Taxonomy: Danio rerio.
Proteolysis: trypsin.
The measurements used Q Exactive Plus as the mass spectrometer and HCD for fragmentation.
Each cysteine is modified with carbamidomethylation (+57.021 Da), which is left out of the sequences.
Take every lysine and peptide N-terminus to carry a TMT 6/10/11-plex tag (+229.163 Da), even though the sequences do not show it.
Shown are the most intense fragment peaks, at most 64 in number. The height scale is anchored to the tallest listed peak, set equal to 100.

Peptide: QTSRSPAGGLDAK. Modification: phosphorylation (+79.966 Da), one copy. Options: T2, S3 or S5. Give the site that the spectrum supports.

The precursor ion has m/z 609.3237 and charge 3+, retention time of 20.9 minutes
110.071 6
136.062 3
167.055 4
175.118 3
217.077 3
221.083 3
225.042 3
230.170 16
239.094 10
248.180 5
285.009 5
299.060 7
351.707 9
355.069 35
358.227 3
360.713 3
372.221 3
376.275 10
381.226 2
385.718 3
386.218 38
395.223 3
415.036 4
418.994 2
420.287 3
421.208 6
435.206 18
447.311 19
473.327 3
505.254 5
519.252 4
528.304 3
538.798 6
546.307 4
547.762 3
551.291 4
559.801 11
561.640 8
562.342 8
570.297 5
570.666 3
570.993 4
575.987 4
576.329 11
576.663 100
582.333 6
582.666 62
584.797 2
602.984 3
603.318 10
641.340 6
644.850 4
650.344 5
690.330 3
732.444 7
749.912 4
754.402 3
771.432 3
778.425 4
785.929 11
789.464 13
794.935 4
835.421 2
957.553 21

A fit to b4++ at 351.707 and b3 at 546.307 is obtained with S5 and not with S3. Fits S5, not T2: b4++ at 351.707 and b3 at 546.307. S5 is the site: QTSRS(+79.97)PAGGLDAK.

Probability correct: 99%
Fragment annotation: 576.663 -> prec-H3PO4+++, 386.218 -> b5-H3PO4++, 957.553 -> y8, 447.311 -> y2, 435.206 -> b5++, 230.170 -> intact tag, 789.464 -> y6, 376.275 -> y1, 603.318 -> prec-H2O+++, 351.707 -> b4++, 562.342 -> y3, 732.444 -> y5, 641.340 -> b11-H3PO4++, 546.307 -> b3, 519.252 -> b7++, 358.227 -> b1, 771.432 -> b5-H3PO4, 690.330 -> b11++, 547.762 -> b8++